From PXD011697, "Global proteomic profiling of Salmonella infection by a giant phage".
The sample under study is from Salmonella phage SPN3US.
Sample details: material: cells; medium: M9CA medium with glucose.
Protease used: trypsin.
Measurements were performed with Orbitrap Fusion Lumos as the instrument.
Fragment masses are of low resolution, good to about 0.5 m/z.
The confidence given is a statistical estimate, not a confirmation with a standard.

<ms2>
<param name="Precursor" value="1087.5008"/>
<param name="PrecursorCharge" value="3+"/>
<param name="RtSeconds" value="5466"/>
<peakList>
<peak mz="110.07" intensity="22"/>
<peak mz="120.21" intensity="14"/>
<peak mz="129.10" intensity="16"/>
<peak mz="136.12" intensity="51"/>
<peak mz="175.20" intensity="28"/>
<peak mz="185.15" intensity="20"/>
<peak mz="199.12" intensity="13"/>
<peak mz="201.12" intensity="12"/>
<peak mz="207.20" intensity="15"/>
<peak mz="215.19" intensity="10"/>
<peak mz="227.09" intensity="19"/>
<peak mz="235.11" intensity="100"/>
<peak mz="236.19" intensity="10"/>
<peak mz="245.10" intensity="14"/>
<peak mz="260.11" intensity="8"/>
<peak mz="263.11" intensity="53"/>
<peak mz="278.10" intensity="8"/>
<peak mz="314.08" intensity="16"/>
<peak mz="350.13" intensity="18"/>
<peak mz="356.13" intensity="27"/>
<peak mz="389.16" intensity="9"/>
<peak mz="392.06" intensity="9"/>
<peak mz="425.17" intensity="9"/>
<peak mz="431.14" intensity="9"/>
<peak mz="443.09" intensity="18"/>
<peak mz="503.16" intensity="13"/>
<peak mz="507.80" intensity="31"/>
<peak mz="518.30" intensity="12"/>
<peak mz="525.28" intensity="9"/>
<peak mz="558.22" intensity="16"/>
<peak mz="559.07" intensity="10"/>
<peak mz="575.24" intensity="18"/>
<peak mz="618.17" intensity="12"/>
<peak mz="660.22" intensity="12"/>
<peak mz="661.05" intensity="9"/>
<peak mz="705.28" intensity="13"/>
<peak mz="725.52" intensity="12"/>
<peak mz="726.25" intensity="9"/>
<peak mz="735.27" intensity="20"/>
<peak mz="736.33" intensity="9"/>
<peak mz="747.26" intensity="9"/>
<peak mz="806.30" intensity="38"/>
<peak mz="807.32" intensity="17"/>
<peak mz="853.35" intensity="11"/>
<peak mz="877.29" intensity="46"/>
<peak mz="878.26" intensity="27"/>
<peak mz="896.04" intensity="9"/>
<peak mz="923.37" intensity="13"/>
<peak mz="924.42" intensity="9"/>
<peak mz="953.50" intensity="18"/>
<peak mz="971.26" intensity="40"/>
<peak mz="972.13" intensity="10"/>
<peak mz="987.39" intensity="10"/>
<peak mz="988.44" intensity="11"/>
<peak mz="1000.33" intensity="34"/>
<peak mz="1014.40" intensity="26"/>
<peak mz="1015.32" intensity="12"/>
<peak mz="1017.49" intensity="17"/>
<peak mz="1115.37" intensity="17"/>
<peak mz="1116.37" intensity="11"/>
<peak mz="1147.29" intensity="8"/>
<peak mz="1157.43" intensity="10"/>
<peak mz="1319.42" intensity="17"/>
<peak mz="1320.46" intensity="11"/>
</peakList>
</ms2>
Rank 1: YVSPEEFDEMKAEALAMGFTHAAC(cam)GPFVR 0.99
PTMs: carbamidomethylation on C24 | Calculated mass: 3259.4777 Da | Intensity explained: 62% | Bonds covered: 14 of 28 | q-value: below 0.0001 | Neutral mass: 3259.481 Da
Marked peaks:
- 518.30: y4
- 575.24: y5
- 735.27: y6
- 806.30: y7
- 877.29: y8
- 1014.40: y9
- 1115.37: y10
- 1319.42: y12
- 660.22: y12++
- 853.35: y16++
- 953.50: y18++
- 1017.49: y19++
- 263.11: b2
- 350.13: b3
- 705.28: b6
- 245.10: b2-H2O
- 235.11: a2
- 507.80: y9++ or y14+++
- 896.04: b24+++ or y24+++
- 971.26: b17++ or y26+++
- 1000.33: b18++ or y27+++
- 110.07: Imm-H
- 136.12: Imm-Y
- 736.33: y6 isotope
- 807.32: y7 isotope
- 878.26: y8 isotope
- 1015.32: y9 isotope
- 1116.37: y10 isotope
- 1320.46: y12 isotope